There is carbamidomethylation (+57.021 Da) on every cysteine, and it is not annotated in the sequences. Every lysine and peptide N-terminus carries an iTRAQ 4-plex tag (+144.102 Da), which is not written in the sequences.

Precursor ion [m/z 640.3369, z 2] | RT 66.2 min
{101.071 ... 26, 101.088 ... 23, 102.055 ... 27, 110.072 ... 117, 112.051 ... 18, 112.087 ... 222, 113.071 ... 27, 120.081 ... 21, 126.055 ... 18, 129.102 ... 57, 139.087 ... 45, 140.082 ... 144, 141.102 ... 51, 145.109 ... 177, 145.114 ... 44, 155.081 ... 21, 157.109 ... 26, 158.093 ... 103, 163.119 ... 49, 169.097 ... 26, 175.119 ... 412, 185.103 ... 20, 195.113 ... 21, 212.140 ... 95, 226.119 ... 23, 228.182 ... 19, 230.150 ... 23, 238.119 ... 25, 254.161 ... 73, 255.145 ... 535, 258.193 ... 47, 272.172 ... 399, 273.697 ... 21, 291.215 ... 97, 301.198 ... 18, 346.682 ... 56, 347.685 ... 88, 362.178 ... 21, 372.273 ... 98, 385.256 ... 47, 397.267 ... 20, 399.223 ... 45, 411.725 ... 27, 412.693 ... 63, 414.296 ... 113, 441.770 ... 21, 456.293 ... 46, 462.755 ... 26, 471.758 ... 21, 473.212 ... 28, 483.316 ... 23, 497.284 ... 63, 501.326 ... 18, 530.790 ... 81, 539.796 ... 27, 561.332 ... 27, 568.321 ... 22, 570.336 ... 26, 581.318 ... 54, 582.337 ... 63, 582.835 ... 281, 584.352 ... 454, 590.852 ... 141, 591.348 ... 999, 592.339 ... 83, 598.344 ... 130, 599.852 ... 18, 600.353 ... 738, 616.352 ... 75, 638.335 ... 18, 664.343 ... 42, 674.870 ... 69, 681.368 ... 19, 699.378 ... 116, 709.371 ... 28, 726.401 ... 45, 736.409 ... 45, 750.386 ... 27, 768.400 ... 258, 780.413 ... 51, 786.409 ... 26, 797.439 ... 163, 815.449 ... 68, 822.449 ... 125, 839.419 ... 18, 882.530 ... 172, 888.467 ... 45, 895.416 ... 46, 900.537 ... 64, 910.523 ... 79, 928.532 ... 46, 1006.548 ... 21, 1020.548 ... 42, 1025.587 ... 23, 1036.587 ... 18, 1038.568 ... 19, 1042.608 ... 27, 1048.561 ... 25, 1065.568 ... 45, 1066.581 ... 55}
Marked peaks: [(591.348, "parent-H3PO4++"), (255.145, "y2-NH3"), (584.352, "y6"), (175.119, "y1"), (272.172, "y2"), (768.400, "y8-H3PO4"), (112.087, "imm(R-NH3)"), (145.109, "intact tag"), (797.439, "b7-H3PO4"), (598.344, "b4-H3PO4"), (699.378, "y7"), (414.296, "b2"), (158.093, "y1-NH3"), (910.523, "b8-H3PO4"), (254.161, "y2-H2O"), (412.693, "b6++"), (258.193, "b1"), (385.256, "y3"), (895.416, "b7"), (456.293, "y4"), (399.223, "b7-H3PO4++"), (726.401, "b6-H3PO4"), (462.755, "y9-H3PO4++"), (157.109, "y1-H2O"), (483.316, "b3-H3PO4"), (397.267, "b2-NH3"), (681.368, "y7-H2O")]
Possible sequences:
* LRS[Phospho]DGAAIPR (0.99)
Modifications: phosphorylation on S3
Molecular formula: C48[13C]3H91N17[15N]O18P
Calculated mass: 1278.6567 Da
Mass error: +2.0 ppm
Cleavages seen: 8 of 9
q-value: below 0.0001
Measured neutral mass: 1278.659 Da
Residues whose order the peaks leave open: G5-A6

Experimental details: The sample derives from Mus musculus. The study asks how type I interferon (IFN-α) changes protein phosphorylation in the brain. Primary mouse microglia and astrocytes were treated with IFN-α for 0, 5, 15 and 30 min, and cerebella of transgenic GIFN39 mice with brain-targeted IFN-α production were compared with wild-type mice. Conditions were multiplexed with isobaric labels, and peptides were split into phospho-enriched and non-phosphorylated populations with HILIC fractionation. Cleaved with trypsin. MS used: Q Exactive.